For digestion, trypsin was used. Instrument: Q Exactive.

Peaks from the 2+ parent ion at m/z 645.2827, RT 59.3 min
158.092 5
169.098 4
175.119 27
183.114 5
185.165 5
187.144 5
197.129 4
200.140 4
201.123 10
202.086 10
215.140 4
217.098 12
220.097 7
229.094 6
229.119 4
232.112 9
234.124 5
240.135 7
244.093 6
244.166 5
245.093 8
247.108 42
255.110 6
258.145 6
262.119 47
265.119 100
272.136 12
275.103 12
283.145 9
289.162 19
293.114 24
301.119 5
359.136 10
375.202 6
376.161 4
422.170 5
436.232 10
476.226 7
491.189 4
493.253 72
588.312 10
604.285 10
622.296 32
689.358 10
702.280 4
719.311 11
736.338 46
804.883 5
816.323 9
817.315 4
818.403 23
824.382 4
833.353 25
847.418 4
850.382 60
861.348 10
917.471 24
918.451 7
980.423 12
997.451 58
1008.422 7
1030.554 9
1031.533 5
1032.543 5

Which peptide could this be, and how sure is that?
- EYFNNEGFNR, 0.99

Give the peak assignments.
y1-NH3 (158.092), y1 (175.119), int NN (229.094), int FN-CO (234.124), int NE (244.093), int FN (262.119), a2 (265.119), y2-NH3 (272.136), b2-H2O (275.103), y2 (289.162), b2 (293.114), int FNN (376.161), b3-H2O (422.170), y3 (436.232), y4-NH3 (476.226), y4 (493.253), y5-H2O (604.285), y5 (622.296), y6-NH3 (719.311), y6 (736.338), y7-NH3 (833.353), y7 (850.382), y8-NH3 (980.423), y8 (997.451)

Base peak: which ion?
For m/z 265.119, the assignment is a2: the first 2 residues (EY), charge 1+, minus CO.

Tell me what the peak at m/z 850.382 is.
mz=850.382; ion=y7; description=the last 7 residues (NNEGFNR), charge 1+

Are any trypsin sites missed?
No missed cleavages.

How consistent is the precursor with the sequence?
From the calculated m/z, 645.2809, an error of +2.8 ppm follows.